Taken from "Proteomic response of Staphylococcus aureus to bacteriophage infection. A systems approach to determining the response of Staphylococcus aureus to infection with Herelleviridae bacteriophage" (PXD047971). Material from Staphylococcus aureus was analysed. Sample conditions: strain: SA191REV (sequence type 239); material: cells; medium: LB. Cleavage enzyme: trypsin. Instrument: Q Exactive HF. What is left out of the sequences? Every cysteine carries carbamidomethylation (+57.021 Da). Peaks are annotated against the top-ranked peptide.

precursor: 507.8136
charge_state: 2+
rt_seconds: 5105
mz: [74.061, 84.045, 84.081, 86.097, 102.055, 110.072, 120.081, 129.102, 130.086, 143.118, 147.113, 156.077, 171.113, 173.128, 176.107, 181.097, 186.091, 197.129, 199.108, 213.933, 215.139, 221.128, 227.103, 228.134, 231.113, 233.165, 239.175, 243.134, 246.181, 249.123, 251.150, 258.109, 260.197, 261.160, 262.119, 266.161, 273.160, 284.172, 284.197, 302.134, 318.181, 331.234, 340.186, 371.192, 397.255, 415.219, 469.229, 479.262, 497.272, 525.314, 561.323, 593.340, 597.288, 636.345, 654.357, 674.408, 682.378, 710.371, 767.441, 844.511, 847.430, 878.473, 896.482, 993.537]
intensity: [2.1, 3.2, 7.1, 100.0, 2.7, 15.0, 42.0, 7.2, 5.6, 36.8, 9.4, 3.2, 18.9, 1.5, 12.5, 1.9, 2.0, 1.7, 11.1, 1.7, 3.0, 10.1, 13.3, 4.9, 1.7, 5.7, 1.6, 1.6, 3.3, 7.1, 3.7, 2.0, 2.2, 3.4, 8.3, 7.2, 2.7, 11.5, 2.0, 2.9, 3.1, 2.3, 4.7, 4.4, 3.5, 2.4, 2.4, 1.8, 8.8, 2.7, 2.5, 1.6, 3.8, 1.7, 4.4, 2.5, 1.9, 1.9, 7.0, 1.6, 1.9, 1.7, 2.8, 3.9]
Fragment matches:
y1 +K 147.113
y2 +I 260.197
y3 +A 331.234
y5 +TE 561.323
y6 +L 674.408
y8 +GL 844.511
b2 +GL 171.113
b3 +G 228.134
y1-H2O 129.102
y1-NH3 130.086
a2 143.118
internal LT-H2O 197.129
internal LT 215.139
internal LGL 284.197
internal TEA 302.134
internal LTEA 415.219
imm T 74.061
imm E-H2O 84.045
imm K-NH3 84.081
imm L/I 86.097
imm E 102.055
Best match: GLGLLTEAIK
Confidence: 99%
PTMs: none
Formula: C46H83N11O14
Calculated mass: 1013.6121 Da
Mass error: +0.5 ppm
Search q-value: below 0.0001
Residues the ladder does not order: G1-L2, T6-E7